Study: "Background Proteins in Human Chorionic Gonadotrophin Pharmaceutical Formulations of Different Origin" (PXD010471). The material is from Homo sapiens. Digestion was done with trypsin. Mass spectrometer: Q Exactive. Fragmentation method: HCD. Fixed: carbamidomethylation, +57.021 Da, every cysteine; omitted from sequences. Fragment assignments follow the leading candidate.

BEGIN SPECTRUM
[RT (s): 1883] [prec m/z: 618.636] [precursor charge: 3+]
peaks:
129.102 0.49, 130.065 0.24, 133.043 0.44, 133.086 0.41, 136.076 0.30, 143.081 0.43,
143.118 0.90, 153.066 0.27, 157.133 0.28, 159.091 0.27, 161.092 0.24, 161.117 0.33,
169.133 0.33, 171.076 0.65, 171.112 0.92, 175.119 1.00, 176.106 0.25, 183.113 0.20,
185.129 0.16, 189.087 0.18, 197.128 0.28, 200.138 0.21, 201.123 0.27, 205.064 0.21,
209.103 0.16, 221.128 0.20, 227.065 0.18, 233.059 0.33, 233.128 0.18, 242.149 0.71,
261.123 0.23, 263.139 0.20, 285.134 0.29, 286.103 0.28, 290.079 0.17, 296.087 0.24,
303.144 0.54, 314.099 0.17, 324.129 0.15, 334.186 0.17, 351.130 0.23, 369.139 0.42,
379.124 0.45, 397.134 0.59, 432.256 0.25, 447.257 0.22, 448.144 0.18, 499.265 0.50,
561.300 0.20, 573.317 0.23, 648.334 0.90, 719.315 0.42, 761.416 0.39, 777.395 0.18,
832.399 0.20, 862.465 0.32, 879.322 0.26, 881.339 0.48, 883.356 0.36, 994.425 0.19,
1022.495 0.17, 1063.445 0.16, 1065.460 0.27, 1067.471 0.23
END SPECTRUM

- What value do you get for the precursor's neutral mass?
  M = (m/z − 1.00728) × 3 = 1852.886 Da.

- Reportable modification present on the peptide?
  None to report.

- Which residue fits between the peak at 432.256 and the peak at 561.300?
  It works out to 129.044, which fits glutamate (E) (residue mass 129.043).

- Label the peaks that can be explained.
  175.119,y1 +R
432.256,y3 +KE
561.300,y4 +E
648.334,y5 +S
761.416,y6 +L
862.465,y7 +T
1022.495,y8 +C
719.315,b6
832.399,b7 +I
221.128,a2
133.043,imm. C(cam)

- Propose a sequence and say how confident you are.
  FTFHADICTLSEKER
Certainty: 99%

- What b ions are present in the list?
  b6 and b7.

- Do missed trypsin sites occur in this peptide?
  1 left uncut: after K13.

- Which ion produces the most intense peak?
  m/z 175.119: y1, the last residue (R), charge 1+.

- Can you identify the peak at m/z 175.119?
  It is y1 at m/z 175.119: the last residue (R), charge 1+.